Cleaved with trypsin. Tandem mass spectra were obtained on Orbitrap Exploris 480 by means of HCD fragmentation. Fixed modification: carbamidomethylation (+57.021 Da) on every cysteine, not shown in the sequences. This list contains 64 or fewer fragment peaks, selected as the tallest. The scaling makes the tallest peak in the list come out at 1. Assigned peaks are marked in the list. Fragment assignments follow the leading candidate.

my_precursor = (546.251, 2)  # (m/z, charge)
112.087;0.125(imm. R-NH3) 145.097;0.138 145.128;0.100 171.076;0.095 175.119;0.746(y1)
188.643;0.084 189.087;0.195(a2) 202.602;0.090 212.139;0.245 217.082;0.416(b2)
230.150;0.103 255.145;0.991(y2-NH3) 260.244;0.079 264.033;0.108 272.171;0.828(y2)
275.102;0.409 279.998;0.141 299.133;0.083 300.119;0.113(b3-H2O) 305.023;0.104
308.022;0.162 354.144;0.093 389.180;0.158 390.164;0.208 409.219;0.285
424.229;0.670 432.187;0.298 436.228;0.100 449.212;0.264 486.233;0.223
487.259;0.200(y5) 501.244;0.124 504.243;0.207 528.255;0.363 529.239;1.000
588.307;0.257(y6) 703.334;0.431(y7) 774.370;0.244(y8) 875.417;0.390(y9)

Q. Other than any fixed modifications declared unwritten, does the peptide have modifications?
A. Nope.

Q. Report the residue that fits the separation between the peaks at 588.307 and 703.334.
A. Gap: 115.027 | Match: aspartate (D) | Residue mass: 115.027

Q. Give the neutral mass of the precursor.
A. 1090.487 Da; that is (m/z − 1.00728) times 2.

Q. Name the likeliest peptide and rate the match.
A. TDTADTGTGPR, probability 99%